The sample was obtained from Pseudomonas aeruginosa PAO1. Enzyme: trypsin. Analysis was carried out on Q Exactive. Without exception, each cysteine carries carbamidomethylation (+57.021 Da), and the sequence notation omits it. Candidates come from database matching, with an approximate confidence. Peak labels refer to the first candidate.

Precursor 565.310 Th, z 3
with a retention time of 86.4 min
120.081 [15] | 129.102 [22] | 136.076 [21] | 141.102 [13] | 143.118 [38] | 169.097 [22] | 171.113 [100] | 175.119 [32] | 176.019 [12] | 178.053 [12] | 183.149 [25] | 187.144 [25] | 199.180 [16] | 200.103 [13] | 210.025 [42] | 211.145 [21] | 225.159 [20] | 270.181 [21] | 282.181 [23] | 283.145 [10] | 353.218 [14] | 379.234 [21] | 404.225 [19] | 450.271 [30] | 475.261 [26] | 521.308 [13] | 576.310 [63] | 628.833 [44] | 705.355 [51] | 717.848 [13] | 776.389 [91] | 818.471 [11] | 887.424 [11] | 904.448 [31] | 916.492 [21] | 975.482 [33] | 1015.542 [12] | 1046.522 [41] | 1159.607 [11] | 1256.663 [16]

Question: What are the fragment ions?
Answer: 175.119 = y1 | 404.225 = y3 | 475.261 = y4 | 576.310 = y5 | 705.355 = y6 | 776.389 = y7 | 904.448 = y8 | 975.482 = y9 | 1046.522 = y10 | 1159.607 = y11 | 1256.663 = y12 | 628.833 = y12^2+ | 171.113 = b2 | 270.181 = b3 | 887.424 = y8-17 | 143.118 = a2 | 141.102 = internal PA-28 | 169.097 = internal PA | 183.149 = internal PL-28 | 200.103 = internal AQ | 211.145 = internal PL | 282.181 = internal APL | 353.218 = internal APLA | 379.234 = internal PAPL | 450.271 = internal PAPLA | 521.308 = internal PAPLAA

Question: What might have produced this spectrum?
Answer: VAVPAPLAAQAETATQR
Est. probability: 0.90

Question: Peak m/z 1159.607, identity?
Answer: m/z 1159.607 corresponds to y11, i.e. the last 11 residues (LAAQAETATQR), charge 1+.

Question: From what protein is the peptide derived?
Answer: Alpha-2-macroglobulin homolog (PA4489, Q9HVT2), residues 1233 to 1249.